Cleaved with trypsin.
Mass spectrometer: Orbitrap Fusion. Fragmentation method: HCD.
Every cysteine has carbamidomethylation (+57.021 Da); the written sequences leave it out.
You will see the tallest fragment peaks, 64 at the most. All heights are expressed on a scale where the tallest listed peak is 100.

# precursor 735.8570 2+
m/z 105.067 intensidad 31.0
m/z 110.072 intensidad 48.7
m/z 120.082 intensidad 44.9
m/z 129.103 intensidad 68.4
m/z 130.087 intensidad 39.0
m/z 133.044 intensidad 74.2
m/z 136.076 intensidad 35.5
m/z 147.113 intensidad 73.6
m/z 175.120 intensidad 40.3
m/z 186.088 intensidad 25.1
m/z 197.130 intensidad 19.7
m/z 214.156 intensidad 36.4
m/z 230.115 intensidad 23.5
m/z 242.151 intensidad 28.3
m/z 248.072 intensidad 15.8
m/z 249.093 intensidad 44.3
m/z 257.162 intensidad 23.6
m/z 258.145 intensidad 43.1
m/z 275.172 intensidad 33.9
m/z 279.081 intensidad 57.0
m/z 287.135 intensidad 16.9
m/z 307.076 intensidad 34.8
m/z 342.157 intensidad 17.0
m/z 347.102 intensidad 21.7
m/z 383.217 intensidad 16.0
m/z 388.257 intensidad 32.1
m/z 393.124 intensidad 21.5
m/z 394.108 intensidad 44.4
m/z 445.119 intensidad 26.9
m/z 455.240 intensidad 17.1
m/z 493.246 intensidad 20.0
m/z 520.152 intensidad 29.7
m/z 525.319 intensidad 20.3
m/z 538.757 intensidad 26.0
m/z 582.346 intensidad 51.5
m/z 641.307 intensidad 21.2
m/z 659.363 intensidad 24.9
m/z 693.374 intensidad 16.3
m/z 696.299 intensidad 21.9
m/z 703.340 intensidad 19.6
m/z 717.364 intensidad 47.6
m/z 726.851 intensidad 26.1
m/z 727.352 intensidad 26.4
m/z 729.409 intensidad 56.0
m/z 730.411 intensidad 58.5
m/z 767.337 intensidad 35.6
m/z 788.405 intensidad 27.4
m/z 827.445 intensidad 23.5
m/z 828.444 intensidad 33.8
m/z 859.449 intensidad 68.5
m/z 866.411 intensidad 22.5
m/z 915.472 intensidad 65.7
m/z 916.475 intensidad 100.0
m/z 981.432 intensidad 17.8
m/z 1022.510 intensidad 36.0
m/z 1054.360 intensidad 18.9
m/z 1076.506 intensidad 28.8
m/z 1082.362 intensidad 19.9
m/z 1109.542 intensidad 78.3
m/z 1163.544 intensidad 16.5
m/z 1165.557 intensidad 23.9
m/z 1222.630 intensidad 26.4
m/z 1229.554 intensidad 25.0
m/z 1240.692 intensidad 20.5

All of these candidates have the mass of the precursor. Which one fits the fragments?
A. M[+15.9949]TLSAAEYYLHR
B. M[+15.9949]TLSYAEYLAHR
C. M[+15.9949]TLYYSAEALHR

B fits best. b and y ions that find a matching peak: 5 for A, 9 for B and 4 for C.

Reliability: 99%
Assigned peaks: y1 +R = 175.12 | y3 +AH = 383.22 | y5 +YL = 659.36 | y6 +E = 788.41 | y7 +A = 859.45 | y8 +Y = 1022.51 | y9 +S = 1109.54 | y10 +L = 1222.63 | b2 +M[+15.9949]T = 249.09 | precursor-H2O++ = 726.85 | precursor-NH3++ = 727.35 | imm(H) = 110.07 | imm(Y) = 136.08